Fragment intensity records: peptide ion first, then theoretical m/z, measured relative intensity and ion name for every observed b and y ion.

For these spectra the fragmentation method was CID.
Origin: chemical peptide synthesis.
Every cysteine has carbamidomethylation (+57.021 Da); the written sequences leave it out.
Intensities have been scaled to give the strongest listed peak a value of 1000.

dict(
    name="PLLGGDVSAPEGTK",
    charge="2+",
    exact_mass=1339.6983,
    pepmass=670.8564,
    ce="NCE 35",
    mz=[1130.569, 1017.485, 689.346, 531.277, 960.463, 788.415, 553.298, 602.314, 211.144, 565.788, 652.366, 324.228, 903.442, 810.436, 739.398, 305.182, 1036.531, 1243.653, 381.250, 622.330, 438.271, 1194.600, 434.225, 1093.552, 509.246, 394.711, 480.735, 248.160, 452.225, 907.488, 345.177],
    intensity=[1000, 998, 600, 473, 340, 338, 272, 235, 224, 194, 162, 159, 150, 132, 87, 74, 69, 61, 58, 46, 45, 21, 13, 11, 9, 7, 6, 5, 5, 5, 1],
    ion=["y12", "y11", "y7", "y5", "y10", "y8", "b6", "y6", "b2", "y12++", "b7", "b3", "y9", "b9", "b8", "y3", "b11", "y13", "b4", "y13++", "b5", "b13", "y4", "b12", "y11++", "y8++", "y10++", "y2", "y9++", "b10", "y7++"]
)

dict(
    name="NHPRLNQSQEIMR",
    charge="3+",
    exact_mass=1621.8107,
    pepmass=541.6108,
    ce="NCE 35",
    mz=[686.362, 252.109, 676.345, 763.377, 419.243, 548.286, 602.794, 474.244, 253.135, 659.337, 175.085, 175.119, 430.728, 366.699, 382.192, 637.835, 724.857, 306.159, 754.891, 446.221, 891.435, 503.243, 732.390, 505.263, 559.785, 349.162, 618.347, 338.676, 860.449, 1118.562, 309.677, 1005.478, 210.125, 947.481, 1075.539],
    intensity=[1000, 125, 34, 33, 33, 32, 27, 22, 19, 17, 13, 13, 13, 10, 9, 9, 8, 8, 8, 7, 6, 5, 5, 5, 4, 4, 3, 3, 3, 3, 2, 2, 2, 1, 1],
    ion=["y11++", "b2", "y5", "y6", "y3", "y4", "b10++", "b8++", "b4++", "b11++", "b3++", "y1", "b7++", "b6++", "y6++", "y10++", "b12++", "y2", "y12++", "y7++", "y7", "y8++", "b6", "b4", "y9++", "b3", "b5", "y5++", "b7", "y9", "b5++", "y8", "y3++", "b8", "b9"]
)

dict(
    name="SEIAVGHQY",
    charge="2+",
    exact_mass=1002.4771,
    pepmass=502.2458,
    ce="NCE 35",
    mz=[674.326, 603.289, 787.410, 217.082, 401.203, 330.166, 394.208, 822.410, 694.352, 310.140, 182.081, 411.709, 347.680, 447.199, 302.148, 557.293, 458.730, 916.452, 500.271],
    intensity=[1000, 701, 689, 561, 538, 527, 253, 193, 162, 135, 127, 119, 118, 98, 64, 54, 29, 5, 1],
    ion=["y6", "y5", "y7", "b2", "b4", "b3", "y7++", "b8", "b7", "y2", "y1", "b8++", "b7++", "y3", "y5++", "b6", "y8++", "y8", "b5"]
)

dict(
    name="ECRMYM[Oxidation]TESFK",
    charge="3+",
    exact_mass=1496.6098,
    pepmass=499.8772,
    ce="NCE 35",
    mz=[611.304, 559.209, 758.339, 381.213, 510.256, 740.285, 379.673, 604.776, 370.646, 461.205, 306.155, 444.164, 921.402, 494.688, 684.791, 446.182, 676.259, 294.181, 602.725, 526.725, 577.222, 290.081, 147.113, 289.115, 988.369, 887.321, 191.110],
    intensity=[1000, 456, 338, 262, 173, 144, 133, 129, 120, 119, 109, 95, 69, 53, 47, 39, 35, 29, 24, 23, 23, 22, 7, 7, 3, 2, 2],
    ion=["y5", "b8++", "y6", "y3", "y4", "b5", "y6++", "y9++", "b5++", "y7++", "y5++", "b6++", "y7", "b7++", "y10++", "b3", "b10++", "y2", "b9++", "y8++", "b4", "b2", "y1", "b4++", "b7", "b6", "y3++"]
)

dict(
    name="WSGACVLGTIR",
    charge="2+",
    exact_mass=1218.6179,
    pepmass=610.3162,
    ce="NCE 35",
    mz=[559.356, 446.272, 946.514, 818.455, 658.425, 774.360, 661.276, 1033.546, 274.119, 402.177, 889.492, 288.203, 389.251, 562.208, 517.277, 1045.514, 331.140, 473.761, 831.382, 409.731, 932.429, 445.250, 175.119, 329.716, 280.182],
    intensity=[1000, 975, 860, 684, 361, 219, 218, 198, 164, 147, 143, 119, 118, 89, 87, 63, 61, 59, 52, 39, 35, 30, 20, 3, 2],
    ion=["y5", "y4", "y9", "y7", "y6", "b7", "b6", "y10", "b2", "b4", "y8", "y2", "y3", "b5", "y10++", "b10", "b3", "y9++", "b8", "y7++", "b9", "y8++", "y1", "y6++", "y5++"]
)